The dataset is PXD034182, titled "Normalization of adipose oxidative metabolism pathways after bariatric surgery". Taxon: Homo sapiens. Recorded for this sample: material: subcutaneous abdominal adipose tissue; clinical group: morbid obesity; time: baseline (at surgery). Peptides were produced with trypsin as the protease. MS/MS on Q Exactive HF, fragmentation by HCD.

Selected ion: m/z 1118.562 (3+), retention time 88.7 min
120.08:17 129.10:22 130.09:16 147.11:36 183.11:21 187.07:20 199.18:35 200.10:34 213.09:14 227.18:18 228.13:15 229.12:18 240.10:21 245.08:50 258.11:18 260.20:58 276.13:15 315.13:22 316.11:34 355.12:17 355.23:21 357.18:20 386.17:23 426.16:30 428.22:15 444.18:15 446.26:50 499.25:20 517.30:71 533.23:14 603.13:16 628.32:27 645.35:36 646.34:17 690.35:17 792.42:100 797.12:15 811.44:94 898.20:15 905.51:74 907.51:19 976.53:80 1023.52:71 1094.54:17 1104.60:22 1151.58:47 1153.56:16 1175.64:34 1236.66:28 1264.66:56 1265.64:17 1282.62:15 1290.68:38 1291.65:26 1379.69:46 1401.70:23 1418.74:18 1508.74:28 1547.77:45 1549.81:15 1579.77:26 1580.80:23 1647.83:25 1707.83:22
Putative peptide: LLQANRDPDAGIDEAQVEQDAQALFQAGELK (prob. 0.99)
Calculated mass: 3352.6535 Da
Matched intensity: 79%
Cleavages seen: 22 of 30
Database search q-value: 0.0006
Observed mass: 3352.664 Da
Residues the ladder does not order: A4-D7, P8-D9, A10-G11, Q19-D20, G28-E29
Annotated peaks: 147.11: y1 | 260.20: y2 | 446.26: y4 | 517.30: y5 | 645.35: y6 | 792.42: y7 | 905.51: y8 | 976.53: y9 | 1104.60: y10 | 1175.64: y11 | 1418.74: y13 | 1547.77: y14 | 227.18: b2 | 355.23: b3 | 811.44: b7 | 1023.52: b9 | 1151.58: b11 | 1264.66: b12 | 1379.69: b13 | 690.35: b13++ | 1508.74: b14 | 1579.77: b15 | 1707.83: b16 | 129.10: y1-H2O | 130.09: y1-NH3 | 628.32: y6-NH3 | 1401.70: y13-NH3 | 199.18: a2 | 1236.66: a12 | 187.07: DA internal | 200.10: QA internal | 213.09: DP internal | 228.13: QV internal | 229.12: ID internal | 240.10: EQ-H2O internal | 245.08: DE internal | 258.11: EQ internal | 276.13: FQ internal | 315.13: QDA internal | 316.11: DEA internal | 357.18: QVE internal | 386.17: DAQA internal | 120.08: imm F